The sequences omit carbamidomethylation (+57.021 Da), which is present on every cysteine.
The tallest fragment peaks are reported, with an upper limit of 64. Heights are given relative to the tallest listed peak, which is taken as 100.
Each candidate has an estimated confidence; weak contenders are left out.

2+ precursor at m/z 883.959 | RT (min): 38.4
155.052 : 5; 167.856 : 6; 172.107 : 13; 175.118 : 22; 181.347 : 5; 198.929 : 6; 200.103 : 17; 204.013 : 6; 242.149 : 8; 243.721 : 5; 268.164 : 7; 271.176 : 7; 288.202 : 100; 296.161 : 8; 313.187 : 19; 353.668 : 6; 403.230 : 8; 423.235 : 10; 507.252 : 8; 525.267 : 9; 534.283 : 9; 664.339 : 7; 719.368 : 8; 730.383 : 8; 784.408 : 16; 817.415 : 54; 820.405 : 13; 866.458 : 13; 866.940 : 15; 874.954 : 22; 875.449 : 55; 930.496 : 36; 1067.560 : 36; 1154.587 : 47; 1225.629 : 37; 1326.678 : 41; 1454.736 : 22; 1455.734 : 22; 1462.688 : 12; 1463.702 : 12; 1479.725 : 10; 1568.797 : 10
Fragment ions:
175.118 y1+
288.202 y2+
403.230 y3+
730.383 y6+
817.415 y7+
930.496 y8+
1067.560 y9+
534.283 y9++
1154.587 y10+
1225.629 y11+
1326.678 y12+
1454.736 y13+
784.408 y14++
200.103 b2+
313.187 b3+
1479.725 b14+
271.176 y2-NH3+
296.161 b3-NH3+
423.235 b4-H2O+
525.267 b5-NH3+
820.405 b8-NH3+
1462.688 b14-NH3+
172.107 a2+
874.954 parent-H2O++
875.449 parent-NH3++
242.149 internal LQ
1455.734 y13+ 13C
1463.702 b14-NH3+ 13C
Match: QALQTASHLSQQADLR
Estimated confidence: 0.99
PTMs: none | Chemical formula: C73H123N25O26 | Monoisotopic mass: 1765.9071 Da | Protein: Dolichyl-diphosphooligosaccharide--protein glycosyltransferase subunit 2 (RPN2, P04844) | Residues: 163-178 | Taxon: Homo sapiens | Observed mass: 1765.903 Da | Residues the ladder does not order: Q1-A2, Q11-A13

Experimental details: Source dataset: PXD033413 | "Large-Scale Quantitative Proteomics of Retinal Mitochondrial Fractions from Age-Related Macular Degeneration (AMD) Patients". The sample was taken from Homo sapiens. The protein sample was treated with trypsin for digestion. What were the spectra measured on? Orbitrap Fusion Lumos.